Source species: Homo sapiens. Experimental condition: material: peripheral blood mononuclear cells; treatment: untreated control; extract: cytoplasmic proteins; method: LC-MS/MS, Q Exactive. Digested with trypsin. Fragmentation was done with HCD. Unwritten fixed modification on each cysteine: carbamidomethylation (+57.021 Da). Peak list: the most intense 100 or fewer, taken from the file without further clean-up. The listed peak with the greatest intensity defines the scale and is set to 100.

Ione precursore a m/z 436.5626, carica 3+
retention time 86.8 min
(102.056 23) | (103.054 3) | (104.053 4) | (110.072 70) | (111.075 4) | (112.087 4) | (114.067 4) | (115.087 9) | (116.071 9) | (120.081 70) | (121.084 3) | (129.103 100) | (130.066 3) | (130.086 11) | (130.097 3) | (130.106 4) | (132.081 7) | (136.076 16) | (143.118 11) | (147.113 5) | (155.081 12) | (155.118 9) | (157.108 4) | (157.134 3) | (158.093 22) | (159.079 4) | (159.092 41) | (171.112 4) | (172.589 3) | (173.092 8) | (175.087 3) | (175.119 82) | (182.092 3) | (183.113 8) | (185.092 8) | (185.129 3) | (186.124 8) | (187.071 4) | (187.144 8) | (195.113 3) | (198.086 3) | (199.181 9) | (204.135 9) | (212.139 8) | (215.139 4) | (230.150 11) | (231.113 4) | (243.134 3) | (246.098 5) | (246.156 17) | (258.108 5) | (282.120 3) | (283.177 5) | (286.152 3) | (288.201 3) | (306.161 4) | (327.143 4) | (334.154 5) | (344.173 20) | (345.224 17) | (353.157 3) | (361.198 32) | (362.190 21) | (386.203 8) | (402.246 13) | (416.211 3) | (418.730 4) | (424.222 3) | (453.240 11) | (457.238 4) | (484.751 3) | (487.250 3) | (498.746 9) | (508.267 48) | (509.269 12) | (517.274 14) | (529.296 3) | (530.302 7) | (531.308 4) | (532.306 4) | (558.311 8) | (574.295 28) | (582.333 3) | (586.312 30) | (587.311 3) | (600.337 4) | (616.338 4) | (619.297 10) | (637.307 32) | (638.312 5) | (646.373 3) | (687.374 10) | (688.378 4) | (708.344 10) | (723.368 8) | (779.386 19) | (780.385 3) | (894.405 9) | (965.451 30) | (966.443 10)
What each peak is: 175.119 is y(1) +R, 361.198 is y(2) +W, 508.267 is y(3) +F, 637.307 is y(4) +E, 708.344 is y(5) +A, 779.386 is y(6) +A, 894.405 is y(7) +D, 965.451 is y(8) +A, 215.139 is b(2) +IT, 529.296 is b(5) +KAD, 600.337 is b(6) +A, 157.108 is y(1)-H2O, 158.093 is y(1)-NH3, 344.173 is y(2)-NH3, 172.589 is y(2)-NH3 2+, 619.297 is y(4)-H2O, 582.333 is b(6)-H2O, 187.144 is a(2), 258.108 is internal ADA, 386.203 is internal KADA, 416.211 is internal TKAD, 102.056 is E immonium, 112.087 is R-NH3 immonium, 120.081 is F immonium, 159.092 is W immonium, 121.084 is F immonium iso1, 509.269 is y(3) iso1, 638.312 is y(4) iso1, 780.385 is y(6) iso1
Putative peptide: ITKADAAEFWR 99%
Error: -0.8 ppm
Bond coverage: 9 of 10
Precursor neutral mass: 1306.666 Da
Order not fixed by the main ion series: I1-T2